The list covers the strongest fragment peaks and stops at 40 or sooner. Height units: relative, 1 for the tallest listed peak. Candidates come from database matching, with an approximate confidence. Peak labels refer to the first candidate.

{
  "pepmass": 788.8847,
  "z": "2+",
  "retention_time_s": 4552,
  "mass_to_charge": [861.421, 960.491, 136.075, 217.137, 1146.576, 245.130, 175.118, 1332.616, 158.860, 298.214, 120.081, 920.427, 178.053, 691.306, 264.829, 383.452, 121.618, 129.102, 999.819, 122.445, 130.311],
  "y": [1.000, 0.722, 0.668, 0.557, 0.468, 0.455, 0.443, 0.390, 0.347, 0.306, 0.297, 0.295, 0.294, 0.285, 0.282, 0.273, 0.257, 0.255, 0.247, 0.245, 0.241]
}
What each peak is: 175.118 = y1, 691.306 = y5, 861.421 = y7, 960.491 = y8, 1146.576 = y9, 1332.616 = y11, 245.130 = b2, 217.137 = a2
Best hit: MLGEWVGLC[Carbamidomethyl]QLDR
Est. probability: 99%
Precursor mass error: +0.7 ppm
Explained intensity: 52%
Bonds covered: 6 of 12
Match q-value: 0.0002
Source protein: 40S ribosomal protein S12 (ASPBRDRAFT_197296, A0A1L9UG09)
Protein positions: 1395-1407
Protein's organism: Aspergillus brasiliensis
Measured neutral mass: 1575.755 Da

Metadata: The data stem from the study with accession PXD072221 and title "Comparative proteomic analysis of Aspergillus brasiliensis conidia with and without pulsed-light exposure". This one is from Aspergillus brasiliensis CBS 101740. Conditions of this sample: strain: CBS 101740; material: conidia; treatment: pulsed light; dose: 1.24 J/cm2. Digestion of the proteins employed trypsin. Instrument: Q Exactive HF.